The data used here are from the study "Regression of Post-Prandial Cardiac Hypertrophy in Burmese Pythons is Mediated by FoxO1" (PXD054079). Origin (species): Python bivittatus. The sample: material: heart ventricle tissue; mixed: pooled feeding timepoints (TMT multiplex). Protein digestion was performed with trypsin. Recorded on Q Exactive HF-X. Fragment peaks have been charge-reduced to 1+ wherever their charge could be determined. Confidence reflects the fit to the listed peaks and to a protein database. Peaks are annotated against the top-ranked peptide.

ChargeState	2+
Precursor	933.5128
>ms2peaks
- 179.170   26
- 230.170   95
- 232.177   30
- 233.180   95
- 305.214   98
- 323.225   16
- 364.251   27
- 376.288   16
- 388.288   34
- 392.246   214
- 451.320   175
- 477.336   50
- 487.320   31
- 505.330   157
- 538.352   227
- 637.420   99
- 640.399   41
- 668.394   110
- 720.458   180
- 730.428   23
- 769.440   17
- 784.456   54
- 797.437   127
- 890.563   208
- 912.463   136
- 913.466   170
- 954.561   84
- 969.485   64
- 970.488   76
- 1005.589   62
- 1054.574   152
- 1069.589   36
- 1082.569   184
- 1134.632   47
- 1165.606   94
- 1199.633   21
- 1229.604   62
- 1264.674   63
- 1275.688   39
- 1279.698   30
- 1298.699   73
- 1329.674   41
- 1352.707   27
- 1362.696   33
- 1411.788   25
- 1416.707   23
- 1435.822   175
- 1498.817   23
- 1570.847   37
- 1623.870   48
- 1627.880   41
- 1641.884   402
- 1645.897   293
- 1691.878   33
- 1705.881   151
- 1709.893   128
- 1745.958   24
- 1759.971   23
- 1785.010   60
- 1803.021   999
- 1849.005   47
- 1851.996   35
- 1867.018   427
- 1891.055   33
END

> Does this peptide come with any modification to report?
Yes, this peptide has a TMTpro tag on the N-terminus, oxidation on M8 and a TMTpro tag on K11.

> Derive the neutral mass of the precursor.
It comes to 1865.011 Da, via (m/z − 1.00728) × 2.

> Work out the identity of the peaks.
451.320,y1 +K(+304.21)
538.352,y2 +S
637.420,y3 +V
784.456,y4 +M(+15.99)
954.561,y6 +GI
1069.589,y7 +D
392.246,b1 +(+304.21)-S
505.330,b2 +I
668.394,b3 +Y
797.437,b4 +E
912.463,b5 +D
969.485,b6 +G
1082.569,b7 +I
1229.604,b8 +M(+15.99)
720.458,y4-CH4SO
890.563,y6-CH4SO
1005.589,y7-CH4SO
1134.632,y8-CH4SO
487.320,b2-H2O
1165.606,b8-CH4SO
1264.674,b9-CH4SO
364.251,a1
477.336,a2
640.399,a3
769.440,a4
1054.574,a7
305.214,whole tag
970.488,b6 isotope

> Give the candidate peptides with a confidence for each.
(+304.21)-SIYEDGIM(+15.99)VSK(+304.21)
Match confidence: very strong, 99%

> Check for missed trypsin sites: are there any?
Missed cleavages: none.

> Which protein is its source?
Voltage-dependent calcium channel subunit alpha-2/delta-1 (CACNA2D1, A0A9F2WE81), residues 695 to 705.